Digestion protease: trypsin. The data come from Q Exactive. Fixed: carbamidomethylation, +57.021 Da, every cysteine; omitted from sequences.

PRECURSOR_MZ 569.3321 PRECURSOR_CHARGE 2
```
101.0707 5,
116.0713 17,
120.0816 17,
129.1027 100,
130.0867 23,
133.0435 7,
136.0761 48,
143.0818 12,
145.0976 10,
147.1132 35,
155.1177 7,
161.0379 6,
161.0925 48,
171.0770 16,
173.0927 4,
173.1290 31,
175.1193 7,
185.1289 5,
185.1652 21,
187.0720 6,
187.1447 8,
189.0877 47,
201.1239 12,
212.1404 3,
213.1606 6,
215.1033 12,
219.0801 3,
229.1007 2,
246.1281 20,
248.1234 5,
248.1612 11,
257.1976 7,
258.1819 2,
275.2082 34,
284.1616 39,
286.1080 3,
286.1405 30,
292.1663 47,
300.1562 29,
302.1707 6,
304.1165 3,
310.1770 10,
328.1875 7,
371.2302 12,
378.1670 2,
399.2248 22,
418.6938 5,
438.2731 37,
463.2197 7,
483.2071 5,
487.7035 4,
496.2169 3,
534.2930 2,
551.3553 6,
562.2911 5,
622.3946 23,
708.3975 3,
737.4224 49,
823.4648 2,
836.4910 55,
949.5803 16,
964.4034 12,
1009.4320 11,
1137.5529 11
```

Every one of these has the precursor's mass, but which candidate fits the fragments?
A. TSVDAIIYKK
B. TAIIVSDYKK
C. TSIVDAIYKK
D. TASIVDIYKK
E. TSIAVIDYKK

C; TSIVDAIYKK.

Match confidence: 0.99
Peak identities: 129.1027 = y(1)-18, 130.0867 = y(1)-17, 136.0761 = immonium Y, 147.1132 = y(1), 161.0925 = a(2), 171.0770 = b(2)-18, 173.1290 = internal-SI-28, 185.1289 = internal-AI, 185.1652 = internal-IV-28, 187.0720 = internal-DA, 189.0877 = b(2), 201.1239 = internal-SI, 213.1606 = internal-IV, 215.1033 = internal-VD, 257.1976 = y(2)-18, 258.1819 = y(2)-17, 275.2082 = y(2), 284.1616 = b(3)-18, 286.1405 = internal-VDA, 292.1663 = internal-YK, 300.1562 = internal-DAI, 302.1707 = b(3), 328.1875 = internal-IVD, 399.2248 = internal-IVDA, 438.2731 = y(3), 463.2197 = internal-DAIY, 551.3553 = y(4), 622.3946 = y(5), 737.4224 = y(6), 836.4910 = y(7), 949.5803 = y(8)